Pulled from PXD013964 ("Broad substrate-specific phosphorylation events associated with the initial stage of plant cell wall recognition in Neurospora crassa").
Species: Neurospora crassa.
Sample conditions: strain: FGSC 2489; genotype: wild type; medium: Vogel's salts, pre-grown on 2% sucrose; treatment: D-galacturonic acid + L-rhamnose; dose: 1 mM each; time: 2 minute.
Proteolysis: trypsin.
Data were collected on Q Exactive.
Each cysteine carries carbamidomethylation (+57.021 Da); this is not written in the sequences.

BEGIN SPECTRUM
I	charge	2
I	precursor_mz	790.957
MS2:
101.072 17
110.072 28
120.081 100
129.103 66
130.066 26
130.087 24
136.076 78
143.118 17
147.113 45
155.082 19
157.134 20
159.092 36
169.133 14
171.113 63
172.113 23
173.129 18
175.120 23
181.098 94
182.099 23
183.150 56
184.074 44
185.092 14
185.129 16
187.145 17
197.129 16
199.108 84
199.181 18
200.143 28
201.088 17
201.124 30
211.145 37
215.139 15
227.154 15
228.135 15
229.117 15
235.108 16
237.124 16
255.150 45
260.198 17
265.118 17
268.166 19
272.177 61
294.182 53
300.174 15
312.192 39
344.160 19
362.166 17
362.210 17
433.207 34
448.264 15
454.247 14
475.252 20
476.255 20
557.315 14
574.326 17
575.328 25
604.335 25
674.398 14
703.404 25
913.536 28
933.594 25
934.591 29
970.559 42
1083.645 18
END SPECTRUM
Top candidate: WLPTIGPIVLENTK
ID confidence: 99%
Other candidates: none in contention
Elemental formula: C75H121N17O20; Monoisotopic mass: 1579.8974 Da; Cleavages seen: 8 of 13; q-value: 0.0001; Protein match: Paired amphipathic helix protein Sin3a (NCU02578, V5IRH1); Organism: Neurospora crassa
Identified fragments: 129.103 (y1-H2O), 272.177 (a2), 147.113 (y1), 970.559 (y9), 159.092 (W immonium), 913.536 (y8), 703.404 (y6), 604.335 (y5), 130.087 (y1-NH3), 1083.645 (y10), 362.210 (y3), 448.264 (y8-H2O++), 300.174 (b2)